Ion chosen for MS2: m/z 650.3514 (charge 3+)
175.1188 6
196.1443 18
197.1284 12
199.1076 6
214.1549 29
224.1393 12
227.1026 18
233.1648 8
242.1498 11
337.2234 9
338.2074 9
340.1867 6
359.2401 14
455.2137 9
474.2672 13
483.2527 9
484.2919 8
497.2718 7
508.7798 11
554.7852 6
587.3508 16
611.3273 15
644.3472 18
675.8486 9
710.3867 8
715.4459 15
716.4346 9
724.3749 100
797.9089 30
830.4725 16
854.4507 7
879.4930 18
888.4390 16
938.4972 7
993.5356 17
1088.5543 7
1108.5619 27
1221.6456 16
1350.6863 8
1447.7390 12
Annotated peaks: 175.1188 [y(1)], 359.2401 [y(3)], 474.2672 [y(4)], 587.3508 [y(5)], 715.4459 [y(6)], 830.4725 [y(7)], 993.5356 [y(8)], 497.2718 [y(8)^2+], 1108.5619 [y(9)], 554.7852 [y(9)^2+], 1221.6456 [y(10)], 611.3273 [y(10)^2+], 1350.6863 [y(11)], 675.8486 [y(11)^2+], 1447.7390 [y(12)], 724.3749 [y(12)^2+], 797.9089 [y(13)^2+], 854.4507 [y(14)^2+], 242.1498 [b(2)], 224.1393 [b(2)-H2O], 337.2234 [b(3)-H2O], 338.2074 [b(3)-NH3], 484.2919 [b(4)-H2O], 710.3867 [b(6)-H2O], 938.4972 [b(8)-H2O], 214.1549 [a(2)], 644.3472 [precursor-H2O^3+], 199.1076 [int PE-CO], 227.1026 [int PE], 340.1867 [int PEI], 455.2137 [int PEID]
First choice: QIIFPEIDYDKIDALR
Confidence in the match: 0.99
Lower-ranked matches: none
Modified residues: none | Precursor error: +0.9 ppm | Share of listed intensity explained: 82% | Backbone bonds with an ion: 13 of 15 | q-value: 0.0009 | Peptide ends: one end was not made by the enzyme | Order taken from the database: Q1-I2, A14-L15

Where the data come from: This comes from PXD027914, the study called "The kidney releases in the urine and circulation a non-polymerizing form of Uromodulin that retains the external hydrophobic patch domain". Immunoprecipitation with anti-THP+EHP antibody; urea denaturation, TCEP reduction, chloroacetamide alkylation, PNGase F deglycosylation, trypsin/LysC or chymotrypsin digestion, C18 cleanup; Orbitrap Fusion Lumos (CID or EThcD) or Exploris 480 with FAIMS. Sample details: organism: Homo sapiens; method: Orbitrap Fusion Lumos, trypsin digest, EThcD. For digestion, trypsin was used. Fragmentation | HCD.